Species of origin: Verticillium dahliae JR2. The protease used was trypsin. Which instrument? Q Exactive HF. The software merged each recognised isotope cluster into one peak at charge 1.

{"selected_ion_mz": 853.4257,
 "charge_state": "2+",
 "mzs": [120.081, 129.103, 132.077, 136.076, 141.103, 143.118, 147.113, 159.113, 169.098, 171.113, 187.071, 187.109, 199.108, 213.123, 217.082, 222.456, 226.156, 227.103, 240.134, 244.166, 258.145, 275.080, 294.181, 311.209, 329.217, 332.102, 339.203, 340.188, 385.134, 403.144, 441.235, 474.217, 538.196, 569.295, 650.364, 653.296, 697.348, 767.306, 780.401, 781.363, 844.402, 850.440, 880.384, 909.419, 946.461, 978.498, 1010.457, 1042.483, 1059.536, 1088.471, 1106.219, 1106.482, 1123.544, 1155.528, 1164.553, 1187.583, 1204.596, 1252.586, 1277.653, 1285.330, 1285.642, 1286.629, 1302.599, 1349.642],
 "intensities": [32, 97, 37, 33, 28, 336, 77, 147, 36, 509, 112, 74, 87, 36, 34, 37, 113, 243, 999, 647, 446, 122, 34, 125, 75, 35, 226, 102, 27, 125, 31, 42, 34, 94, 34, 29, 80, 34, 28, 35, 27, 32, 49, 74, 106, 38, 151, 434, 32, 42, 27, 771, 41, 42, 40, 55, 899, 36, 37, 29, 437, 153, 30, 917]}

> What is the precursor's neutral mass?
It is 1704.837 Da, since (m/z − 1.00728) × 2 gives that value.

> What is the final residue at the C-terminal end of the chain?
Lysine [K].

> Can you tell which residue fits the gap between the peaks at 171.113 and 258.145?
Observed 87.032, residue mass 87.032, matched to serine (S).

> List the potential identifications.
AVSVPELTQQM(ox)FDPK (prob. 0.99)

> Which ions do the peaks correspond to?
147.113 (y1), 244.166 (y2), 653.296 (y5), 781.363 (y6), 909.419 (y7), 1010.457 (y8), 1123.544 (y9), 1252.586 (y10), 1349.642 (y11), 171.113 (b2), 258.145 (b3), 129.103 (y1-H2O), 226.156 (y2-H2O), 946.461 (y8-CH4SO), 1285.642 (y11-CH4SO), 240.134 (b3-H2O), 339.203 (b4-H2O), 143.118 (a2), 159.113 (int VS-CO), 169.098 (int VS-H2O), 187.109 (int VS), 199.108 (int PE-CO), 227.103 (int PE), 340.188 (int PEL), 441.235 (int PELT), 538.196 (int QM(ox)FD), 569.295 (int PELTQ), 697.348 (int PELTQQ), 120.081 (imm F)

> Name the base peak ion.
At m/z 240.134 the ion is b3-H2O, which denotes the first 3 residues (AVS), charge 1+ after loss of water.

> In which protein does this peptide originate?
Tubulin beta chain (TUB1, V5NF25), residues 283 to 297; the same sequence is also encoded elsewhere (other genes: 8).

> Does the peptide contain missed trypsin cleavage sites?
Count: 0.